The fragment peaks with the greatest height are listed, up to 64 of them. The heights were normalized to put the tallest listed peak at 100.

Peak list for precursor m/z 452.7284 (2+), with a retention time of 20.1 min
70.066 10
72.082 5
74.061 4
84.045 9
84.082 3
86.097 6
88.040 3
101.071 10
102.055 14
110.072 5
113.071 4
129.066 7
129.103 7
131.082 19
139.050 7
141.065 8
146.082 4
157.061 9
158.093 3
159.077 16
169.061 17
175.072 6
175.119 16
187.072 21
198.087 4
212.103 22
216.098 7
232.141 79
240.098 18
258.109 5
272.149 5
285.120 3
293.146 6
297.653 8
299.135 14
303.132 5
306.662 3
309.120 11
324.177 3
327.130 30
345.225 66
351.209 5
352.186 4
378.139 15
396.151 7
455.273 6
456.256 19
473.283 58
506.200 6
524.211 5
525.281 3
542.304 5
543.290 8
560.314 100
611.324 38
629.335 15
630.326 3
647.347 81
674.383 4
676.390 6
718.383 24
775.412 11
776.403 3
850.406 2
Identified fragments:
y1: 175.119
y2: 232.141
y3: 345.225
y4: 473.283
y5: 560.314
y6: 647.347
y6++: 324.177
y7: 718.383
y8: 775.412
b2: 187.072
b3: 258.109
y1-NH3: 158.093
y4-H2O: 455.273
y4-NH3: 456.256
y5-H2O: 542.304
y5-NH3: 543.290
y5-NH3++: 272.149
y6-H2O: 629.335
y6-NH3: 630.326
b2-H2O: 169.061
b3-H2O: 240.098
b4-H2O: 327.130
a1: 102.055
a2: 159.077
internal GA: 129.066
internal SS-H2O: 157.061
internal SS: 175.072
internal SQ-H2O: 198.087
internal SQ: 216.098
internal SSQ-H2O: 285.120
internal SSQ: 303.132
immonium E-H2O: 84.045
immonium L/I: 86.097
immonium Q: 101.071
Call: EGASSQIGR
How sure: very high
Formula: C35H61N13O15
Share of listed intensity explained: 74%
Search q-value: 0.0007
From protein: Protein deacetylase HDAC6 (HDAC6, Q9UBN7)
Species: Homo sapiens
Order not shown by the fragments: none

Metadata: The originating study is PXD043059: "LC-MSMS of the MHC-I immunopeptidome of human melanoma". Sample species: Homo sapiens. Experimental condition: extract: MHC class I immunoprecipitated peptides. Prep note: protease digestion skipped. Note that the instrument was orbitrap.